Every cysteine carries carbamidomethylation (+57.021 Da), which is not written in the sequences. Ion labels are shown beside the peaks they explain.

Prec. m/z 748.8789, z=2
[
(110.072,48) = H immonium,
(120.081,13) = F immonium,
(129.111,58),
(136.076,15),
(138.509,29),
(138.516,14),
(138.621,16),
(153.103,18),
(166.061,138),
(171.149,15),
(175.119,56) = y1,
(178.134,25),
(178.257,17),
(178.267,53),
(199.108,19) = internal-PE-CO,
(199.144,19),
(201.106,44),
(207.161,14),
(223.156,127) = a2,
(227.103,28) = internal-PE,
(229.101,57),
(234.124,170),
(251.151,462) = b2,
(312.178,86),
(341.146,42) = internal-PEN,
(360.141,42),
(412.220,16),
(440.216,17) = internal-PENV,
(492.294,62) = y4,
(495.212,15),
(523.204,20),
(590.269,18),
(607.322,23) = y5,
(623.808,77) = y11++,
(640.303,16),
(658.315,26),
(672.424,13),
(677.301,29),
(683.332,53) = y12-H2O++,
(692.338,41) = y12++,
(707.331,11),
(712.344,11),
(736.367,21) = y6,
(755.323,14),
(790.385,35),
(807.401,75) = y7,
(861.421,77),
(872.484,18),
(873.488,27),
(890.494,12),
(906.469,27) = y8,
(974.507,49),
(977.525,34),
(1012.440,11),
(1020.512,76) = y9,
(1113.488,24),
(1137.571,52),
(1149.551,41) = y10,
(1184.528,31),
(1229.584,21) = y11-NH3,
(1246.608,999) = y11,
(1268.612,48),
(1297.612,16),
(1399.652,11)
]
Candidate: LHPENVAEDLFGR (high)
Calculated monoisotopic mass: 1495.7419 Da
Mass error: +0.9 ppm
Bond coverage: 10 of 12
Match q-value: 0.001
Stretches of unproven order: L10-G12

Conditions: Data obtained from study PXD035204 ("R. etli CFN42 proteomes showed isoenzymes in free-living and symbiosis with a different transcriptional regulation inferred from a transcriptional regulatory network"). Organism of origin: Rhizobium etli CFN 42. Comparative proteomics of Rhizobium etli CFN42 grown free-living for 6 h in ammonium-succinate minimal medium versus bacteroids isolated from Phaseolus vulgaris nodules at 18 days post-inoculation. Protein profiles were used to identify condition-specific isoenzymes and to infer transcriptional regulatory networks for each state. The sample: strain: CFN42; material: free-living cells; setting: free-living culture; time: 6 h growth; medium: minimal medium with ammonium chloride and succinate. Protease: trypsin. Instrument used: LTQ. Fragmentation used: HCD.